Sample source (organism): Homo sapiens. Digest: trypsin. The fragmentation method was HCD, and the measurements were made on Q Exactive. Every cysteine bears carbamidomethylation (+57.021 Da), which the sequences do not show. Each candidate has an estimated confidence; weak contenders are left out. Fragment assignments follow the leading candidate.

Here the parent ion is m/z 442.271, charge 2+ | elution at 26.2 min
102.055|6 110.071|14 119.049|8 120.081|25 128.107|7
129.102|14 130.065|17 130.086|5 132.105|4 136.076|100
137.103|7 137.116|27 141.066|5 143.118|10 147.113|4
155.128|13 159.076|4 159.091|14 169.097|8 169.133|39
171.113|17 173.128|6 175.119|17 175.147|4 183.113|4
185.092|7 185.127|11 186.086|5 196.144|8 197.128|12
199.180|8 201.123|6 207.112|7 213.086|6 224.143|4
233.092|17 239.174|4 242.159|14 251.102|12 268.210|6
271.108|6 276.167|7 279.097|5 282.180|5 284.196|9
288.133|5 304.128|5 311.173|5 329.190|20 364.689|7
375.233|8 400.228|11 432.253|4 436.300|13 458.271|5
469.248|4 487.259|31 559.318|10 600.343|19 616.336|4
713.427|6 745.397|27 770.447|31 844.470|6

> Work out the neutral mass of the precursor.
882.527 Da, obtained as 2 × (m/z − 1.00728).

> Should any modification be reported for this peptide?
Yes. Modification list: a heavy SILAC label on K9.

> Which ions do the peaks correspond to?
y1 155.128 | y2 242.159 | y3 329.190 | y4 400.228 | y5 487.259 | y6 600.343 | y7 713.427 | y8 770.447 | b2 171.113 | b3 284.196 | y1-H2O 137.116 | y5-H2O 469.248 | a2 143.118

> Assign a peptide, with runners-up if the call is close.
IGLLSASSK(+8.01) (confidence 99%)

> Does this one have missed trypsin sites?
No.

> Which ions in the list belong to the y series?
y1, y2, y3, y4, y5, y6, y7 and y8.

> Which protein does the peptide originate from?
N-acetyltransferase ESCO2 (ESCO2, Q56NI9), residues 272 to 280.

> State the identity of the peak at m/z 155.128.
m/z 155.128 is identified as y1, representing the last residue (K), charge 1+.